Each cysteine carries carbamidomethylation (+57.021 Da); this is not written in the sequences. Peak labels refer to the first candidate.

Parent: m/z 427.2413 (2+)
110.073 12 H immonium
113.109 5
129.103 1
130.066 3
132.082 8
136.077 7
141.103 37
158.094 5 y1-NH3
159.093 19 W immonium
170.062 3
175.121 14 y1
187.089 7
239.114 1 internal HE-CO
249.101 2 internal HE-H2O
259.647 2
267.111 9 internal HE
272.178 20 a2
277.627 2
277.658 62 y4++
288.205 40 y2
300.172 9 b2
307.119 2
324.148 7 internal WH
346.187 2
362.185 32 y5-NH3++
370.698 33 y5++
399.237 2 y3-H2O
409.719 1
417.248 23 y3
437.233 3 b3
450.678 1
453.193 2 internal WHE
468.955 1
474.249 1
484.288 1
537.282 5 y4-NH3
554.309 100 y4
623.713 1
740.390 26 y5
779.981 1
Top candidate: IWHEIR - 98%
Formula: C40H60N12O9
Theoretical neutral mass: 852.4606 Da
Error: +8.7 ppm
Matched intensity: 83%
Source protein: Presenilin-associated rhomboid-like protein, mitochondrial (PARL, Q9H300)
Neutral mass: 852.468 Da
Stretches of unproven order: none

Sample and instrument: The material is from Homo sapiens. Proteins were digested with trypsin. These are HCD spectra.